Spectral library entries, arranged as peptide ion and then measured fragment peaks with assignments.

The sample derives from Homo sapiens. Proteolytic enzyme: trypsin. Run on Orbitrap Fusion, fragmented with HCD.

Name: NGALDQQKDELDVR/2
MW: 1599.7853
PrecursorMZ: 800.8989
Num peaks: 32
129.101 148
133.437 79
148.125 135
148.133 129
148.156 261
148.166 218
150.874 80
172.070 130 b2+
175.116 254 y1+
231.949 102
243.107 310 b3+
274.185 999 y2+
337.149 122
369.714 122
371.774 102
418.122 95
433.785 114
448.704 93
633.828 154
746.358 145 y6+
783.360 125
792.378 198 precursor-NH3++
792.885 345 precursor-NH3++ M+1
874.452 174 y7+
956.611 118
1130.571 121 y9+
1245.594 128 y10+
1246.599 134 y10+ M+1
1327.592 249 b12+
1328.614 118
1372.676 128
1477.750 125
ID confidence: almost certain